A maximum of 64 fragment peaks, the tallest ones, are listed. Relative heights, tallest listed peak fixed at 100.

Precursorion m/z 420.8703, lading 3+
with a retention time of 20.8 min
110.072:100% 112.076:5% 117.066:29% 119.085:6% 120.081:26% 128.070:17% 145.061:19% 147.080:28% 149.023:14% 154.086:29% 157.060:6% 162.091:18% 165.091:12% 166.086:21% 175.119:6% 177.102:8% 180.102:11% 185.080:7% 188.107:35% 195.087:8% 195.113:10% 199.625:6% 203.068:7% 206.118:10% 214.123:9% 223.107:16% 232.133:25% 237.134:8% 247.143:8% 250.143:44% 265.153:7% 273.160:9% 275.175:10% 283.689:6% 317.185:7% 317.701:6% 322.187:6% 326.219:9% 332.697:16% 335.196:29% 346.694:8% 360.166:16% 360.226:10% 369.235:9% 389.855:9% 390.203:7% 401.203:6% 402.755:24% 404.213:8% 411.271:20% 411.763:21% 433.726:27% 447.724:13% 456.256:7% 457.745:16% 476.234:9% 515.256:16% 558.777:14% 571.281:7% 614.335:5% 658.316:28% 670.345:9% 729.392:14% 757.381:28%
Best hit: GSSDLARDVHGF
Estimated confidence: 99%
Molecular formula: C53H81N17O19 | Matched intensity: 29% | Bonds covered: 7 of 11 | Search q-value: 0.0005 | Stretches of unproven order: G1-S2, A6-V9
Assigned peaks:
110.072:100% [Imm-H] 112.076:5% [?] 117.066:29% [a2] 119.085:6% [?] 120.081:26% [Imm-F] 128.070:17% [?] 145.061:19% [b2] 147.080:28% [?] 149.023:14% [?] 154.086:29% [?] 157.060:6% [?] 162.091:18% [?] 165.091:12% [?] 166.086:21% [y1] 175.119:6% [?] 177.102:8% [?] 180.102:11% [?] 185.080:7% [?] 188.107:35% [?] 195.087:8% [?] 195.113:10% [?] 199.625:6% [?] 203.068:7% [?] 206.118:10% [?] 214.123:9% [?] 223.107:16% [y2] 232.133:25% [?] 237.134:8% [?] 247.143:8% [?] 250.143:44% [?] 265.153:7% [?] 273.160:9% [?] 275.175:10% [?] 283.689:6% [?] 317.185:7% [?] 317.701:6% [?] 322.187:6% [?] 326.219:9% [?] 332.697:16% [?] 335.196:29% [?] 346.694:8% [?] 360.166:16% [y3] 360.226:10% [?] 369.235:9% [?] 389.855:9% [?] 390.203:7% [?] 401.203:6% [y7^2] 402.755:24% [?] 404.213:8% [?] 411.271:20% [?] 411.763:21% [?] 433.726:27% [?] 447.724:13% [?] 456.256:7% [int. DLAR] 457.745:16% [y8^2] 476.234:9% [?] 515.256:16% [y9^2] 558.777:14% [y10^2] 571.281:7% [?] 614.335:5% [?] 658.316:28% [?] 670.345:9% [?] 729.392:14% [?] 757.381:28% [?]

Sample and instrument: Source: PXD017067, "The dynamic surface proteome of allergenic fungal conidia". Protease: trypsin. Source instrument: Q Exactive.